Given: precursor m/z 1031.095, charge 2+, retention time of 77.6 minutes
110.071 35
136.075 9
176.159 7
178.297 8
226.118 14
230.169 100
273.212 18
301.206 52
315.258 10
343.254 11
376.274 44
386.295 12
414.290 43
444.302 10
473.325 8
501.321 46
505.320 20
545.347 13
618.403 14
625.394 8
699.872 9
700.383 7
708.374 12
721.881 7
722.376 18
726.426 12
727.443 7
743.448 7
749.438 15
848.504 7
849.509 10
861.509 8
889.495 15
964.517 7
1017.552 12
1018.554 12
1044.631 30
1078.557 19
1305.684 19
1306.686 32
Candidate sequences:
1. (tmt)-AISPQYQPVVMLEK(tmt) | very strong
Mods: a TMT 6/10/11-plex tag on the N-terminus and a TMT 6/10/11-plex tag on K14 | Calculated monoisotopic mass: 2060.1746 Da | Matched intensity: 65% | Cleavages seen: 11 of 13 | Source protein: Cell surface hyaluronidase (Cemip2, Q5FWI3) | Location: 1029-1042 | Protein's organism: Mus musculus | Precursor neutral mass: 2060.175 Da
Fragment assignments:
y1 +K(tmt) 376.274
y2 +E 505.320
y3 +L 618.403
y4 +M 749.438
y5 +V 848.504
y7 +PV 1044.631
b1 +(tmt)-A 301.206
b2 +I 414.290
b3 +S 501.321
b5 +PQ 726.426
b6 +Y 889.495
b7 +Q 1017.552
a1 273.212
a2 386.295
a3 473.325
internal-PQ 226.118
immonium Y 136.075
whole tag 230.169
b7 13C 1018.554

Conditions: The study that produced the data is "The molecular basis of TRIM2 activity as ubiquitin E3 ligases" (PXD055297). The study's record names Homo sapiens and Mus musculus. Conditions of this sample: method: TMT isobaric labelling, high pH reversed-phase fractionation, nanoLC-MS/MS DDA; fraction: fraction 3. The digestion used trypsin. Peptides were fragmented with HCD.